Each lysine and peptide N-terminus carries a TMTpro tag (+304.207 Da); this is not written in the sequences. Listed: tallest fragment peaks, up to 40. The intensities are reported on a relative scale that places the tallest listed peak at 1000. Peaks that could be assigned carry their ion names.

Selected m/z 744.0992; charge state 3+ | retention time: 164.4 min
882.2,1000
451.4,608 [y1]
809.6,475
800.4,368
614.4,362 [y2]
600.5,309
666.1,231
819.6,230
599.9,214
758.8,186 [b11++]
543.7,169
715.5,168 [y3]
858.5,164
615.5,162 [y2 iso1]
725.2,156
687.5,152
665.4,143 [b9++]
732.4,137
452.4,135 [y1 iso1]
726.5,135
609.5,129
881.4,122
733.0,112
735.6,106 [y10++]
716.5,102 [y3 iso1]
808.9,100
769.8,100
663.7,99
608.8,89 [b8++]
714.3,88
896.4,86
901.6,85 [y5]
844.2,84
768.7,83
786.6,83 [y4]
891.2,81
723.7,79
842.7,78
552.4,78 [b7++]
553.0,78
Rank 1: IDDILQTLLDATYK
Confidence: 90%
Modified residues: only the fixed ones
Formula: C89[13C]14H170N18[15N]4O31
Monoisotopic mass: 2229.2753 Da
Matched intensity: 31%
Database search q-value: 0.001
From protein: Lanosterol 14-alpha demethylase (CYP51A1, Q16850)
Protein positions: 284-297
Stretches of unproven order: I1-I4, L5-T7

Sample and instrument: Sample organism: Homo sapiens. The protease here was trypsin. Run on Orbitrap Fusion Lumos, fragmented with CID. Fragment m/z values are accurate only to about 0.5.